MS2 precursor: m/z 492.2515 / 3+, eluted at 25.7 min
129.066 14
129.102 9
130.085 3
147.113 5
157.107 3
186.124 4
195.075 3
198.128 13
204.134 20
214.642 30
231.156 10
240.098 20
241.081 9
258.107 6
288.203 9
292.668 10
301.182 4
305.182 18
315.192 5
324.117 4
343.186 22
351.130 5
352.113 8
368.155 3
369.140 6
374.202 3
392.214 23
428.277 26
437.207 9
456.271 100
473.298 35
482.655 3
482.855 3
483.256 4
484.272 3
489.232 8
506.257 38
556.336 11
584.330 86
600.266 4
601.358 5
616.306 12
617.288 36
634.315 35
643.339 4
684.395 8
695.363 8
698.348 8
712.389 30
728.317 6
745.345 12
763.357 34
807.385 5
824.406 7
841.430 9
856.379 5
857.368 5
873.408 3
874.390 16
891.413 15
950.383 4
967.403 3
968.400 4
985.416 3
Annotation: 147.113 y1 +K, 204.134 y2 +G, 305.182 y3 +T, 392.214 y4 +S, 506.257 y5 +N, 634.315 y6 +Q, 763.357 y7 +E, 891.413 y8 +Q, 343.186 b2 +RW, 456.271 b3 +L, 584.330 b4 +Q, 292.668 b4 2+, 712.389 b5 +Q, 841.430 b6 +E, 129.102 y1-H2O, 130.085 y1-NH3, 186.124 y2-H2O, 374.202 y4-H2O, 489.232 y5-NH3, 616.306 y6-H2O, 617.288 y6-NH3, 745.345 y7-H2O, 873.408 y8-H2O, 874.390 y8-NH3, 437.207 y8-H2O 2+, 695.363 b5-NH3, 824.406 b6-NH3, 315.192 a2, 428.277 a3, 556.336 a4, 684.395 a5, 240.098 int(QE-H2O), 258.107 int(QE)
Putative peptide: RWLQQEQNSTGK
Certainty: 0.99
Could also be: nothing close
Formula: C62H99N21O21; Theoretical neutral mass: 1473.7324 Da; Precursor mass error: +0.2 ppm; Cleavages seen: 10 of 11; Taxon: Homo sapiens; Precursor neutral mass: 1473.733 Da; Stretches of unproven order: R1-W2

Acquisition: The sample was taken from Homo sapiens. Enzyme: trypsin. The experiment used HCD for fragmentation.